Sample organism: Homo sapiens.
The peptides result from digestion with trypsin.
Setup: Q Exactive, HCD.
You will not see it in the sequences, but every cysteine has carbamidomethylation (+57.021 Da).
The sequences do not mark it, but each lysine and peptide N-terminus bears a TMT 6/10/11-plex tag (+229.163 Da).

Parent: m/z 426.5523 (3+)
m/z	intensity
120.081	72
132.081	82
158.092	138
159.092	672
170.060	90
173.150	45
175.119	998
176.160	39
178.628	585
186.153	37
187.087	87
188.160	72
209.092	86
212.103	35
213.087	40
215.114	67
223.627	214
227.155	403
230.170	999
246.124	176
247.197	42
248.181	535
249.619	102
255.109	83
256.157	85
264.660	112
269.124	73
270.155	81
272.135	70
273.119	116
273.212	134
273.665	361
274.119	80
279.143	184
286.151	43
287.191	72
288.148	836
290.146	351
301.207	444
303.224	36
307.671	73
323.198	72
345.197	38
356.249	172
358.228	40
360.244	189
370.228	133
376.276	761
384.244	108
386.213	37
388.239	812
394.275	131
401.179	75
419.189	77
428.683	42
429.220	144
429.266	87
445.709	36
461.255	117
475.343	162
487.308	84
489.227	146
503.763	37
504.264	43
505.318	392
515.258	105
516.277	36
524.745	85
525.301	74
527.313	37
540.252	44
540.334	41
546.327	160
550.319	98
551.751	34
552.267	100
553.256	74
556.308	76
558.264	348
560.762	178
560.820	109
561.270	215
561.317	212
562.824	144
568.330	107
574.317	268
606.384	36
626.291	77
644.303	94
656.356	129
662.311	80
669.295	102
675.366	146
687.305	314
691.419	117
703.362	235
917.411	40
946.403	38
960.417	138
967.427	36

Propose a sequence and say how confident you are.
ASWEERDR
Probability: 0.99

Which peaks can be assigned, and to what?
230.170 → tag ion
175.119 → y(1)
288.148 → y(4)++
388.239 → b(2)
159.092 → imm W
301.207 → b(1)
290.146 → y(2)
558.264 → y(4)-NH3
687.305 → y(5)-NH3
574.317 → b(3)
703.362 → b(4)
223.627 → y(3)++
360.244 → a(2)
279.143 → y(4)-H2O++
246.124 → int SW-CO
546.327 → a(3)
489.227 → y(7)++
675.366 → a(4)
429.220 → y(3)-NH3
158.092 → y(1)-NH3
960.417 → y(7)-NH3
273.212 → a(1)
370.228 → b(2)-H2O
273.119 → y(2)-NH3
552.267 → b(7)++
274.119 → int SW
556.308 → b(3)-H2O
401.179 → int ERD
272.135 → y(2)-H2O
215.114 → y(3)-NH3++
286.151 → int ER
445.709 → y(6)++

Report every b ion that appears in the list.
b1, b2, b3, b4 and b7.

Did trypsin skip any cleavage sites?
1, located after R6.